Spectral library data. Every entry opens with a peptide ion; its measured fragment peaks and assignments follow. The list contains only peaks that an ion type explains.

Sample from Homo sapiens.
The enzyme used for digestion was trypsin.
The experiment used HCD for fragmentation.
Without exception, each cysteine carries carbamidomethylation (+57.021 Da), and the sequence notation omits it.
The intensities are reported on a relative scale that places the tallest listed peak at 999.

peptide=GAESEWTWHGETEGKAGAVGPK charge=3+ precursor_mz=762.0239
101.0715 693 a2
102.0555 623 immonium E
110.0717 404 immonium H
127.0869 90 internal-GP-CO
129.0660 648 b2
129.1024 999 y1-H2O
130.0864 148 y1-NH3
143.1178 156 internal-AV-CO
147.1128 195 y1
155.0815 118 internal-GP
159.0917 430 immonium W
171.1129 85 internal-AV
186.1237 111 internal-GK
189.0869 99 internal-ES-CO
195.0886 86 internal-HG
199.0713 229 internal-ES-H2O
217.0822 166 internal-ES
226.1547 90 y2-H2O
244.1656 257 y2
258.1084 151 b3
301.1867 517 y3
400.2556 190 y4
425.1921 101 internal-TWH
528.3137 206 y6
599.3527 355 y7
600.8142 95 y13 2+
660.3434 92 y14-H2O 2+
669.3444 474 y14 2+
784.4675 241 y9
812.9020 153 y16 2+
905.9454 115 y17 2+
906.4469 142 y17 2+ iso1
913.5098 92 y10
1014.5510 169 y11
1143.6062 89 y12
1200.6228 396 y13
1337.6750 149 y14
Confidence: 99%

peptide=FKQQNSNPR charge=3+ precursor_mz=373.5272
101.0713 103 immonium Q
120.0809 999 immonium F
136.5894 43 y2 2+
158.0923 49 y1-NH3
175.1188 308 y1
255.1449 159 y2-NH3
272.1714 691 y2
276.1704 75 b2
369.1878 69 y3-NH3
386.2140 192 y3
404.2295 66 b3
473.2469 330 y4
477.7423 44 y8-NH3 2+
486.2507 119 y8 2+
587.2886 138 y5
698.3231 71 y6-NH3
715.3465 71 y6
716.3382 45 b6-NH3
826.3755 58 y7-NH3
843.4056 52 y7
Confidence: 99%